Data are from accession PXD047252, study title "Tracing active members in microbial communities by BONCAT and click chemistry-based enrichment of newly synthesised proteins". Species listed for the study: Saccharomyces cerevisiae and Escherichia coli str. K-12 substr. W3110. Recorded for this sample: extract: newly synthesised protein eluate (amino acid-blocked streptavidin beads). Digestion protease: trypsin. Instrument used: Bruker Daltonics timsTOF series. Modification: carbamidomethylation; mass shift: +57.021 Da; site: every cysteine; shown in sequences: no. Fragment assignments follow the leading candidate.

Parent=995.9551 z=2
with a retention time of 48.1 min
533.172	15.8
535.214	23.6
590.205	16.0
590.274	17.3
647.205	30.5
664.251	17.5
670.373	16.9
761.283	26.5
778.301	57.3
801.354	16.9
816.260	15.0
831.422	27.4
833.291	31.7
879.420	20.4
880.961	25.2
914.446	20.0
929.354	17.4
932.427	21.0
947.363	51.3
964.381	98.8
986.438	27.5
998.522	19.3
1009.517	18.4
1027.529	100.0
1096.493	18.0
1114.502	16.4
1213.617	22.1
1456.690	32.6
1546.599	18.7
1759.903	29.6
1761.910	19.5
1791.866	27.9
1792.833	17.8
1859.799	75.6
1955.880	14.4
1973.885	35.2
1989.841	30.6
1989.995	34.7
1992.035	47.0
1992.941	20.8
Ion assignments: 535.214 y4 | 664.251 y5 | 778.301 y6 | 964.381 y7 | 670.373 b7 | 914.446 b9 | 1027.529 b10 | 1213.617 b11 | 1456.690 b13 | 1859.799 b16 | 761.283 y6-NH3 | 947.363 y7-NH3 | 1009.517 b10-H2O | 590.205 int. WNEC
Likeliest peptide: LLSPSTADEIWNECNEL [0.90]
Mods: only the fixed ones | Molecular formula: C85H131N21O32S | Theoretical neutral mass: 1989.8990 Da | Error: -1.7 ppm | Explained intensity: 48% | Bonds covered: 7 of 16 | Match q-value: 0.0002 | Source protein: Uronate isomerase (uxaC, Q8XAI7) | Observed mass: 1989.896 Da | Specificity: one end was not made by the enzyme